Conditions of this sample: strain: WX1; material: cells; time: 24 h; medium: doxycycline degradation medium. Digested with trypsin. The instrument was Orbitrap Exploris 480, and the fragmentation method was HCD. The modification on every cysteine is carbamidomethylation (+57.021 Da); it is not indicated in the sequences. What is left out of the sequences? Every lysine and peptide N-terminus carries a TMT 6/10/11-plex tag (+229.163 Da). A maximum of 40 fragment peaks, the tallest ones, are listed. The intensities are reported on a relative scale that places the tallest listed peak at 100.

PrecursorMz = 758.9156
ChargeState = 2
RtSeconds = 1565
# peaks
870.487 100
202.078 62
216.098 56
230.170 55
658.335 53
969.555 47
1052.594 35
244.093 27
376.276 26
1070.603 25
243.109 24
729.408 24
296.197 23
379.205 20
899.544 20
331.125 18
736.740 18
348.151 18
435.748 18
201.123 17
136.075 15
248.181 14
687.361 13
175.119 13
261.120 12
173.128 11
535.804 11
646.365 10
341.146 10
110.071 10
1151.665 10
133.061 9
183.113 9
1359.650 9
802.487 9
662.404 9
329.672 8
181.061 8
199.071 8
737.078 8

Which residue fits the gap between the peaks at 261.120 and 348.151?
Observed difference: 87.031. Matching residue: serine (S). Residue mass: 87.032.

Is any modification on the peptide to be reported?
No modifications to list.

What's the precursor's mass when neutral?
1515.817 Da. Working: subtract the proton mass 1.00728 from the m/z, then multiply by 2.

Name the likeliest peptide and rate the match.
AEGNGVIVTVSQN, 0.90

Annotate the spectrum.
{"y1": 133.061, "cleaved tag": 230.170, "y2-18": 243.109, "y2-17": 244.093, "y2": 261.120, "y3-17": 331.125, "y3": 348.151, "b5": 658.335, "b7": 870.487, "b8": 969.555, "b9-18": 1052.594, "b9": 1070.603, "b10-18": 1151.665}

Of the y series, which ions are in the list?
y1, y2 and y3.